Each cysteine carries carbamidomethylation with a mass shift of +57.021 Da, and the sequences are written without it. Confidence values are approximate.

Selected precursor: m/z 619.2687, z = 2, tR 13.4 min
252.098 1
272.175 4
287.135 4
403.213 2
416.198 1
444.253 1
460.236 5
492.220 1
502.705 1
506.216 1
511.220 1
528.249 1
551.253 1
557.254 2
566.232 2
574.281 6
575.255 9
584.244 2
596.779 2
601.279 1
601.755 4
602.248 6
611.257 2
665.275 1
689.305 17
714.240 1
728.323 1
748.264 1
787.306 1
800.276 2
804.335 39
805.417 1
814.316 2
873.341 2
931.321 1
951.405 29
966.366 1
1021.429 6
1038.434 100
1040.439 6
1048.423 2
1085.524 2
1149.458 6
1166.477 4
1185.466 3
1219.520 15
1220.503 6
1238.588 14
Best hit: AQSFDDNGMPR
Posterior probability: 99%
Molecular formula: C50H76N16O19S; Calculated monoisotopic mass: 1236.5193 Da
Labelled peaks: 272.175 [y2], 287.135 [b3], 403.213 [y3], 416.198 [b4-H2O], 460.236 [y4], 557.254 [y5-NH3], 574.281 [y5], 689.305 [y6], 787.306 [y7-NH3], 804.335 [y7], 951.405 [y8], 966.366 [b9], 1038.434 [y9], 1149.458 [y10-NH3]

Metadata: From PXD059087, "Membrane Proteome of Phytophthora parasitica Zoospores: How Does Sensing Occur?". The sample was sourced from Phytophthora nicotianae. Conditions of this sample: material: zoospore flagella membrane fraction; time: zoospore stage; medium: V8 liquid medium, then 2% water agar for 7 days, zoospores released in water; extract: membrane-enriched (Mem-PER), SDS-PAGE gel band in-gel tryptic digest. Proteins were cut into peptides with trypsin. Measurements were performed with timsTOF Pro as the instrument.